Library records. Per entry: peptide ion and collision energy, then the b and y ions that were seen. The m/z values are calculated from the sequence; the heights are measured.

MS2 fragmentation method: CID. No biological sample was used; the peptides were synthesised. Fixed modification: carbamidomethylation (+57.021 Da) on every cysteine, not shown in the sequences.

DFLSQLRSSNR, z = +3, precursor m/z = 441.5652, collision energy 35
mass_to_charge 145.0846, int 1, id y(2) 2+
mass_to_charge 175.1190, int 2, id y(1)
mass_to_charge 188.6006, int 1, id y(3) 2+
mass_to_charge 232.1166, int 1, id y(4) 2+
mass_to_charge 263.1026, int 25, id b(2)
mass_to_charge 289.1619, int 1, id y(2)
mass_to_charge 310.1672, int 2, id y(5) 2+
mass_to_charge 366.7092, int 5, id y(6) 2+
mass_to_charge 376.1867, int 8, id b(3)
mass_to_charge 376.1939, int 8, id y(3)
mass_to_charge 430.7349, int 9, id b(7) 2+
mass_to_charge 430.7385, int 9, id y(7) 2+
mass_to_charge 463.2187, int 5, id b(4)
mass_to_charge 463.2259, int 5, id y(4)
mass_to_charge 474.2509, int 69, id b(8) 2+
mass_to_charge 474.2545, int 69, id y(8) 2+
mass_to_charge 517.7669, int 1, id b(9) 2+
mass_to_charge 530.7965, int 100, id y(9) 2+
mass_to_charge 574.7884, int 1, id b(10) 2+
mass_to_charge 591.2773, int 1, id b(5)
mass_to_charge 604.3307, int 1, id y(10) 2+
mass_to_charge 619.3270, int 1, id y(5)
mass_to_charge 704.3614, int 1, id b(6)
mass_to_charge 732.4111, int 1, id y(6)

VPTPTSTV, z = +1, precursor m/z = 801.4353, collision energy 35
mass_to_charge 298.1761, int 3, id b(3)
mass_to_charge 306.1660, int 3, id y(3)
mass_to_charge 395.2289, int 1, id b(4)
mass_to_charge 407.2137, int 2, id y(4)
mass_to_charge 496.2766, int 7, id b(5)
mass_to_charge 504.2664, int 100, id y(5)
mass_to_charge 583.3086, int 8, id b(6)
mass_to_charge 605.3141, int 18, id y(6)
mass_to_charge 684.3563, int 14, id b(7)
mass_to_charge 702.3668, int 34, id y(7)

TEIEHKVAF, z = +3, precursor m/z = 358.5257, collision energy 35
mass_to_charge 166.0863, int 12, id y(1)
mass_to_charge 231.0975, int 18, id b(2)
mass_to_charge 237.1234, int 2, id y(2)
mass_to_charge 301.1765, int 3, id y(5) 2+
mass_to_charge 305.6452, int 3, id b(5) 2+
mass_to_charge 336.1918, int 3, id y(3)
mass_to_charge 344.1816, int 3, id b(3)
mass_to_charge 365.6978, int 1, id y(6) 2+
mass_to_charge 419.2269, int 1, id b(7) 2+
mass_to_charge 422.2398, int 100, id y(7) 2+
mass_to_charge 454.7455, int 5, id b(8) 2+
mass_to_charge 464.2867, int 11, id y(4)
mass_to_charge 473.2242, int 3, id b(4)
mass_to_charge 486.7611, int 44, id y(8) 2+
mass_to_charge 601.3456, int 3, id y(5)
mass_to_charge 610.2831, int 1, id b(5)
mass_to_charge 730.3882, int 1, id y(6)
mass_to_charge 738.3781, int 1, id b(6)

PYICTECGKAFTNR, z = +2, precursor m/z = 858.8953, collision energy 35
mass_to_charge 261.1234, int 14, id b(2)
mass_to_charge 289.1619, int 3, id y(2)
mass_to_charge 374.2074, int 11, id b(3)
mass_to_charge 390.2096, int 14, id y(3)
mass_to_charge 397.2194, int 1, id y(7) 2+
mass_to_charge 477.2347, int 2, id y(8) 2+
mass_to_charge 534.2381, int 10, id b(4)
mass_to_charge 537.2780, int 34, id y(4)
mass_to_charge 541.7560, int 2, id y(9) 2+
mass_to_charge 555.2413, int 1, id b(9) 2+
mass_to_charge 592.2798, int 6, id y(10) 2+
mass_to_charge 608.3151, int 64, id y(5)
mass_to_charge 635.2858, int 3, id b(5)
mass_to_charge 664.2941, int 5, id b(11) 2+
mass_to_charge 672.2952, int 37, id y(11) 2+
mass_to_charge 728.8372, int 100, id y(12) 2+
mass_to_charge 736.4100, int 16, id y(6)
mass_to_charge 764.3284, int 13, id b(6)
mass_to_charge 793.4315, int 38, id y(7)
mass_to_charge 810.3689, int 31, id y(13) 2+
mass_to_charge 924.3590, int 6, id b(7)
mass_to_charge 953.4622, int 57, id y(8)
mass_to_charge 981.3805, int 2, id b(8)
mass_to_charge 1082.5048, int 33, id y(9)
mass_to_charge 1109.4755, int 20, id b(9)
mass_to_charge 1180.5126, int 15, id b(10)
mass_to_charge 1183.5525, int 47, id y(10)
mass_to_charge 1327.5809, int 20, id b(11)
mass_to_charge 1343.5831, int 49, id y(11)
mass_to_charge 1428.6287, int 5, id b(12)
mass_to_charge 1456.6671, int 11, id y(12)
mass_to_charge 1542.6715, int 5, id b(13)
mass_to_charge 1619.7305, int 1, id y(13)

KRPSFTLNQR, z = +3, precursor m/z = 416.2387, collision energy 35
mass_to_charge 143.1053, int 1, id b(2) 2+
mass_to_charge 152.0924, int 1, id y(2) 2+
mass_to_charge 175.1190, int 19, id y(1)
mass_to_charge 191.6317, int 1, id b(3) 2+
mass_to_charge 209.1139, int 8, id y(3) 2+
mass_to_charge 235.1477, int 1, id b(4) 2+
mass_to_charge 265.6559, int 25, id y(4) 2+
mass_to_charge 285.2033, int 10, id b(2)
mass_to_charge 303.1775, int 25, id y(2)
mass_to_charge 308.6819, int 11, id b(5) 2+
mass_to_charge 316.1797, int 27, id y(5) 2+
mass_to_charge 359.2057, int 34, id b(6) 2+
mass_to_charge 382.2561, int 12, id b(3)
mass_to_charge 389.7140, int 6, id y(6) 2+
mass_to_charge 415.7478, int 1, id b(7) 2+
mass_to_charge 417.2205, int 12, id y(3)
mass_to_charge 433.2299, int 3, id y(7) 2+
mass_to_charge 469.2881, int 2, id b(4)
mass_to_charge 472.7693, int 12, id b(8) 2+
mass_to_charge 481.7563, int 20, id y(8) 2+
mass_to_charge 530.3045, int 100, id y(4)
mass_to_charge 536.7985, int 3, id b(9) 2+
mass_to_charge 559.8069, int 21, id y(9) 2+
mass_to_charge 616.3566, int 16, id b(5)
mass_to_charge 631.3522, int 33, id y(5)
mass_to_charge 717.4042, int 5, id b(6)
mass_to_charge 778.4206, int 1, id y(6)
mass_to_charge 830.4883, int 1, id b(7)
mass_to_charge 865.4526, int 1, id y(7)
mass_to_charge 962.5054, int 1, id y(8)

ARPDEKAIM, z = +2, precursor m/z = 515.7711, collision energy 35
mass_to_charge 150.0583, int 3, id y(1)
mass_to_charge 228.1455, int 13, id b(2)
mass_to_charge 263.1424, int 12, id y(2)
mass_to_charge 285.1375, int 2, id b(5) 2+
mass_to_charge 296.1622, int 3, id y(5) 2+
mass_to_charge 325.1983, int 1, id b(3)
mass_to_charge 334.1795, int 3, id y(3)
mass_to_charge 349.1850, int 5, id b(6) 2+
mass_to_charge 384.7036, int 31, id b(7) 2+
mass_to_charge 402.2020, int 21, id y(7) 2+
mass_to_charge 440.2252, int 40, id b(4)
mass_to_charge 441.2456, int 100, id b(8) 2+
mass_to_charge 462.2745, int 15, id y(4)
mass_to_charge 480.2526, int 27, id y(8) 2+
mass_to_charge 569.2678, int 14, id b(5)
mass_to_charge 591.3171, int 11, id y(5)
mass_to_charge 697.3628, int 25, id b(6)
mass_to_charge 706.3440, int 1, id y(6)
mass_to_charge 768.3999, int 27, id b(7)
mass_to_charge 803.3968, int 13, id y(7)
mass_to_charge 881.4839, int 6, id b(8)
mass_to_charge 959.4979, int 1, id y(8)

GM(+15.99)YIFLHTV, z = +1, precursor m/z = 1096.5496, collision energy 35
mass_to_charge 356.1928, int 16, id y(3)
mass_to_charge 368.1275, int 2, id b(3)
mass_to_charge 469.2769, int 8, id y(4)
mass_to_charge 481.2115, int 3, id b(4)
mass_to_charge 616.3453, int 20, id y(5)
mass_to_charge 628.2800, int 8, id b(5)
mass_to_charge 729.4294, int 6, id y(6)
mass_to_charge 741.3640, int 18, id b(6)
mass_to_charge 878.4229, int 100, id b(7)
mass_to_charge 892.4927, int 15, id y(7)
mass_to_charge 979.4706, int 100, id b(8)
mass_to_charge 1039.5281, int 1, id y(8)

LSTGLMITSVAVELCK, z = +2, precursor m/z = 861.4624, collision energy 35
mass_to_charge 302.1711, int 1, id b(3)
mass_to_charge 307.1435, int 7, id y(2)
mass_to_charge 359.1925, int 3, id b(4)
mass_to_charge 420.2275, int 13, id y(3)
mass_to_charge 453.2417, int 1, id y(8) 2+
mass_to_charge 472.2766, int 11, id b(5)
mass_to_charge 549.2701, int 47, id y(4)
mass_to_charge 560.3076, int 3, id y(10) 2+
mass_to_charge 603.3171, int 11, id b(6)
mass_to_charge 648.3385, int 33, id y(5)
mass_to_charge 682.3698, int 3, id y(12) 2+
mass_to_charge 716.4011, int 13, id b(7)
mass_to_charge 719.3756, int 61, id y(6)
mass_to_charge 761.4044, int 14, id y(14) 2+
mass_to_charge 804.9204, int 5, id y(15) 2+
mass_to_charge 817.4488, int 15, id b(8)
mass_to_charge 818.4440, int 34, id y(7)
mass_to_charge 904.4808, int 4, id b(9)
mass_to_charge 905.4761, int 55, id y(8)
mass_to_charge 1003.5493, int 8, id b(10)
mass_to_charge 1006.5237, int 100, id y(9)
mass_to_charge 1074.5863, int 9, id b(11)
mass_to_charge 1119.6078, int 55, id y(10)
mass_to_charge 1173.6548, int 17, id b(12)
mass_to_charge 1250.6483, int 59, id y(11)
mass_to_charge 1302.6974, int 8, id b(13)
mass_to_charge 1363.7324, int 5, id y(12)
mass_to_charge 1415.7814, int 5, id b(14)
mass_to_charge 1420.7538, int 6, id y(13)
mass_to_charge 1521.8015, int 1, id y(14)
mass_to_charge 1575.8121, int 5, id b(15)
mass_to_charge 1608.8335, int 1, id y(15)

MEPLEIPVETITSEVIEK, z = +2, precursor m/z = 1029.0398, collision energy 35
mass_to_charge 358.1431, int 1, id b(3)
mass_to_charge 389.2395, int 1, id y(3)
mass_to_charge 471.2272, int 1, id b(4)
mass_to_charge 488.3079, int 1, id y(4)
mass_to_charge 600.2698, int 6, id b(5)
mass_to_charge 617.3505, int 1, id y(5)
mass_to_charge 672.8665, int 1, id y(12) 2+
mass_to_charge 704.3825, int 1, id y(6)
mass_to_charge 713.3538, int 27, id b(6)
mass_to_charge 729.4085, int 1, id y(13) 2+
mass_to_charge 793.9298, int 1, id y(14) 2+
mass_to_charge 805.4302, int 2, id y(7)
mass_to_charge 810.4066, int 1, id b(7)
mass_to_charge 850.4719, int 1, id y(15) 2+
mass_to_charge 898.9982, int 47, id y(16) 2+
mass_to_charge 909.4750, int 1, id b(8)
mass_to_charge 918.5142, int 1, id y(8)
mass_to_charge 963.5195, int 1, id y(17) 2+
mass_to_charge 1019.5619, int 3, id y(9)
mass_to_charge 1038.5176, int 1, id b(9)
mass_to_charge 1139.5653, int 1, id b(10)
mass_to_charge 1148.6045, int 2, id y(10)
mass_to_charge 1247.6730, int 1, id y(11)
mass_to_charge 1252.6493, int 1, id b(11)
mass_to_charge 1344.7257, int 100, id y(12)
mass_to_charge 1353.6970, int 1, id b(12)
mass_to_charge 1440.7290, int 1, id b(13)
mass_to_charge 1457.8097, int 14, id y(13)
mass_to_charge 1569.7716, int 1, id b(14)
mass_to_charge 1586.8523, int 4, id y(14)
mass_to_charge 1668.8401, int 1, id b(15)
mass_to_charge 1699.9364, int 1, id y(15)
mass_to_charge 1781.9241, int 1, id b(16)
mass_to_charge 1796.9891, int 1, id y(16)
mass_to_charge 1910.9667, int 1, id b(17)

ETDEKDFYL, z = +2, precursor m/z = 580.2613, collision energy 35
mass_to_charge 231.0975, int 4, id b(2)
mass_to_charge 295.1652, int 50, id y(2)
mass_to_charge 302.1347, int 1, id b(5) 2+
mass_to_charge 343.1814, int 1, id y(5) 2+
mass_to_charge 346.1245, int 2, id b(3)
mass_to_charge 359.6481, int 1, id b(6) 2+
mass_to_charge 433.1823, int 5, id b(7) 2+
mass_to_charge 442.2336, int 5, id y(3)
mass_to_charge 465.2162, int 11, id y(7) 2+
mass_to_charge 475.1671, int 7, id b(4)
mass_to_charge 514.7140, int 100, id b(8) 2+
mass_to_charge 515.7401, int 17, id y(8) 2+
mass_to_charge 557.2606, int 27, id y(4)
mass_to_charge 603.2620, int 2, id b(5)
mass_to_charge 685.3555, int 24, id y(5)
mass_to_charge 718.2890, int 2, id b(6)
mass_to_charge 814.3981, int 7, id y(6)
mass_to_charge 865.3574, int 19, id b(7)
mass_to_charge 929.4251, int 19, id y(7)
mass_to_charge 1028.4208, int 36, id b(8)
mass_to_charge 1030.4728, int 1, id y(8)

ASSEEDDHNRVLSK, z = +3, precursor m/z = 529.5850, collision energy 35
mass_to_charge 159.0764, int 2, id b(2)
mass_to_charge 234.1448, int 1, id y(2)
mass_to_charge 246.1084, int 1, id b(3)
mass_to_charge 347.2289, int 1, id y(3)
mass_to_charge 358.7243, int 1, id y(6) 2+
mass_to_charge 375.1510, int 1, id b(4)
mass_to_charge 427.2538, int 4, id y(7) 2+
mass_to_charge 446.2973, int 1, id y(4)
mass_to_charge 484.7672, int 3, id y(8) 2+
mass_to_charge 504.1936, int 1, id b(5)
mass_to_charge 542.2807, int 4, id y(9) 2+
mass_to_charge 571.2289, int 1, id b(10) 2+
mass_to_charge 606.8020, int 12, id y(10) 2+
mass_to_charge 619.2206, int 1, id b(6)
mass_to_charge 620.7631, int 1, id b(11) 2+
mass_to_charge 671.3233, int 15, id y(11) 2+
mass_to_charge 677.3051, int 1, id b(12) 2+
mass_to_charge 714.8393, int 100, id y(12) 2+
mass_to_charge 720.8211, int 2, id b(13) 2+
mass_to_charge 734.2475, int 1, id b(7)
mass_to_charge 758.3553, int 20, id y(13) 2+
mass_to_charge 853.5002, int 1, id y(7)
mass_to_charge 871.3065, int 1, id b(8)
mass_to_charge 968.5272, int 1, id y(8)
mass_to_charge 985.3494, int 1, id b(9)
mass_to_charge 1083.5542, int 1, id y(9)

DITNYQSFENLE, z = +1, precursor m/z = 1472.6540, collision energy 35
mass_to_charge 444.2089, int 1, id b(4)
mass_to_charge 504.2300, int 1, id y(4)
mass_to_charge 607.2722, int 3, id b(5)
mass_to_charge 651.2985, int 1, id y(5)
mass_to_charge 735.3308, int 4, id b(6)
mass_to_charge 738.3304, int 3, id y(6)
mass_to_charge 822.3629, int 3, id b(7)
mass_to_charge 866.3890, int 5, id y(7)
mass_to_charge 969.4312, int 7, id b(8)
mass_to_charge 1029.4524, int 3, id y(8)
mass_to_charge 1098.4739, int 11, id b(9)
mass_to_charge 1143.4952, int 3, id y(9)
mass_to_charge 1212.5167, int 11, id b(10)
mass_to_charge 1244.5430, int 5, id y(10)
mass_to_charge 1325.6008, int 100, id b(11)
mass_to_charge 1357.6271, int 1, id y(11)

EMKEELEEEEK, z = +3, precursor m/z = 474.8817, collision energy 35
mass_to_charge 147.1128, int 5, id y(1)
mass_to_charge 195.0963, int 1, id b(3) 2+
mass_to_charge 203.1026, int 1, id y(3) 2+
mass_to_charge 261.0904, int 1, id b(2)
mass_to_charge 267.6239, int 10, id y(4) 2+
mass_to_charge 276.1554, int 8, id y(2)
mass_to_charge 324.1389, int 1, id b(5) 2+
mass_to_charge 332.1452, int 31, id y(5) 2+
mass_to_charge 380.6809, int 1, id b(6) 2+
mass_to_charge 388.6873, int 23, id y(6) 2+
mass_to_charge 405.1980, int 16, id y(3)
mass_to_charge 453.2086, int 6, id y(7) 2+
mass_to_charge 509.7235, int 1, id b(8) 2+
mass_to_charge 518.2279, int 1, id b(4)
mass_to_charge 534.2406, int 89, id y(4)
mass_to_charge 574.2448, int 2, id b(9) 2+
mass_to_charge 581.7773, int 9, id y(9) 2+
mass_to_charge 638.7661, int 1, id b(10) 2+
mass_to_charge 647.2705, int 4, id b(5)
mass_to_charge 647.2975, int 4, id y(10) 2+
mass_to_charge 663.2832, int 100, id y(5)
mass_to_charge 760.3546, int 1, id b(6)
mass_to_charge 776.3672, int 6, id y(6)
mass_to_charge 889.3972, int 1, id b(7)
mass_to_charge 905.4099, int 1, id y(7)
mass_to_charge 1034.4524, int 1, id y(8)

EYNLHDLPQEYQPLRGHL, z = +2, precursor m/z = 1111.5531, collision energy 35
mass_to_charge 326.1823, int 1, id y(3)
mass_to_charge 407.1561, int 3, id b(3)
mass_to_charge 482.2834, int 4, id y(4)
mass_to_charge 520.2402, int 2, id b(4)
mass_to_charge 555.7643, int 1, id b(9) 2+
mass_to_charge 595.3674, int 2, id y(5)
mass_to_charge 620.2856, int 1, id b(10) 2+
mass_to_charge 657.2991, int 8, id b(5)
mass_to_charge 669.3517, int 1, id y(11) 2+
mass_to_charge 692.4202, int 32, id y(6)
mass_to_charge 725.8937, int 2, id y(12) 2+
mass_to_charge 772.3260, int 37, id b(6)
mass_to_charge 783.4072, int 1, id y(13) 2+
mass_to_charge 814.3730, int 1, id b(13) 2+
mass_to_charge 820.4788, int 10, id y(7)
mass_to_charge 851.9366, int 16, id y(14) 2+
mass_to_charge 885.4101, int 41, id b(7)
mass_to_charge 908.4786, int 9, id y(15) 2+
mass_to_charge 948.9656, int 5, id b(15) 2+
mass_to_charge 965.5001, int 12, id y(16) 2+
mass_to_charge 977.4763, int 4, id b(16) 2+
mass_to_charge 982.4629, int 3, id b(8)
mass_to_charge 983.5421, int 20, id y(8)
mass_to_charge 1046.0057, int 39, id b(17) 2+
mass_to_charge 1047.0317, int 34, id y(17) 2+
mass_to_charge 1239.5641, int 7, id b(10)
mass_to_charge 1240.6433, int 8, id y(10)
mass_to_charge 1337.6960, int 100, id y(11)
mass_to_charge 1402.6273, int 7, id b(11)
mass_to_charge 1450.7802, int 53, id y(12)
mass_to_charge 1530.6859, int 14, id b(12)
mass_to_charge 1565.8070, int 21, id y(13)
mass_to_charge 1627.7388, int 1, id b(13)
mass_to_charge 1702.8660, int 7, id y(14)
mass_to_charge 1740.8228, int 1, id b(14)
mass_to_charge 1815.9501, int 1, id y(15)
mass_to_charge 1896.9238, int 2, id b(15)
mass_to_charge 1929.9929, int 1, id y(16)
mass_to_charge 1953.9453, int 1, id b(16)